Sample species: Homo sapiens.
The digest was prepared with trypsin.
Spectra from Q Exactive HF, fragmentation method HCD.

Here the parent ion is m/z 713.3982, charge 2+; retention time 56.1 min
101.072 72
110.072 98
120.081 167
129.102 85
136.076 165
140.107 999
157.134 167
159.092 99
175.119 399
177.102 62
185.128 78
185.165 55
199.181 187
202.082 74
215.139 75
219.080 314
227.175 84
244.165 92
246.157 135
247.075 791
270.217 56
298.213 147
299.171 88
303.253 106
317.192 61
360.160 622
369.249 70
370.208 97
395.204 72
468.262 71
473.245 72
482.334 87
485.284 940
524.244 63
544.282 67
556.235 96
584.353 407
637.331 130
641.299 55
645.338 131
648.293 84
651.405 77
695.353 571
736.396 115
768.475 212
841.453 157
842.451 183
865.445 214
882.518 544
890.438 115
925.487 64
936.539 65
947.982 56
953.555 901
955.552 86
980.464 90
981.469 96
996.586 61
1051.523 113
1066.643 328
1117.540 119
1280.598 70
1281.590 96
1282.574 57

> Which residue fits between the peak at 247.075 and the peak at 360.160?
A gap of 113.085 fits leucine or isoleucine (L/I), residue mass 113.084.

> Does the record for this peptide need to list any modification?
Yes, the peptide bears propionylation on K7.

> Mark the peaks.
- 175.119: y1
- 246.157: y2
- 317.192: y3
- 485.284: y5
- 584.353: y6
- 768.475: y7
- 882.518: y8
- 953.555: y9
- 1066.643: y10
- 247.075: b2
- 360.160: b3
- 473.245: b4
- 544.282: b5
- 842.451: b7
- 468.262: y5-NH3
- 641.299: b6-NH3
- 219.080: a2
- 157.134: int. LA-CO
- 185.128: int. LA
- 199.181: int. LL-CO
- 227.175: int. LL
- 298.213: int. LLA
- 299.171: int. NK(+56.03)
- 370.208: int. ANK(+56.03)

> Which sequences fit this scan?
DMLLANK(+56.03)VPAAAR
Assignment confidence: 90%